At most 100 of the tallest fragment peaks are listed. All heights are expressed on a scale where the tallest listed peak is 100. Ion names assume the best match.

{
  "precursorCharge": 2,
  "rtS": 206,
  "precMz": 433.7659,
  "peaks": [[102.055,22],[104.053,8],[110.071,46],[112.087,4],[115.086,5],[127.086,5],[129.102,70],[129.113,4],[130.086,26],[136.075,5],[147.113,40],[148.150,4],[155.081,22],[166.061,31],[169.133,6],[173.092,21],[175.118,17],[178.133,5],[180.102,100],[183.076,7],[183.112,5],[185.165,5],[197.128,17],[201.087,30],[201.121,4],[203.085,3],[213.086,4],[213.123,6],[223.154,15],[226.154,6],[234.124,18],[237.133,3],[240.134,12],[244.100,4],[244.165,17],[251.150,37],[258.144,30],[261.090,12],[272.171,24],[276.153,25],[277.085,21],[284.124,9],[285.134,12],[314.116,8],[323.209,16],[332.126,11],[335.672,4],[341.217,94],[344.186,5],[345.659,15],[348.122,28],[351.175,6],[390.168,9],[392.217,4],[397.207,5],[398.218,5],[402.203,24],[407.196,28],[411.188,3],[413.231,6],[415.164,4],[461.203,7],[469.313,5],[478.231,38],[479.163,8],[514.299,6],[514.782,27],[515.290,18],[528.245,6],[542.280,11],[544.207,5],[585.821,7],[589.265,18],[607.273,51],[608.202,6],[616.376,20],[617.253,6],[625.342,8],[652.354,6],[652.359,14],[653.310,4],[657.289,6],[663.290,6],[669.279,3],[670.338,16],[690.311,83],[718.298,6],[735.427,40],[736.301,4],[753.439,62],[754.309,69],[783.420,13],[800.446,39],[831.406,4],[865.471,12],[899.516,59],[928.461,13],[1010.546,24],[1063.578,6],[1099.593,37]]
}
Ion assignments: y1 +K at 147.113, y2 +P at 244.165, y3 +P at 341.217, y4 +K at 469.313, y5 +F at 616.376, y6 +H at 753.439, b2 +IH at 251.150, b3 +F at 398.218, y1-H2O at 129.102, y1-NH3 at 130.086, y2-H2O at 226.154, y3-H2O at 323.209, a2 at 223.154, internal HFK at 413.231, H immonium at 110.071
Sequences that fit:
#1 IHFKPPK, 0.99
Molecular formula: C43H67N11O8
Monoisotopic mass: 865.5174 Da
Precursor mass error: -0.2 ppm
Intensity explained: 25%
Bonds covered: 6 of 6
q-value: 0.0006
Observed mass: 865.517 Da
Order not fixed by the main ion series: none
Probably co-isolated: IM(+15.99)EAMEK, 2+, precursor 434.20. Ions: y2 at 276.153, b3 at 390.168, y3 at 407.196, b4 at 461.203, y4 at 478.231, y5 at 607.273, y6 at 754.309

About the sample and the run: Digest: trypsin. Which instrument? Orbitrap Fusion Lumos.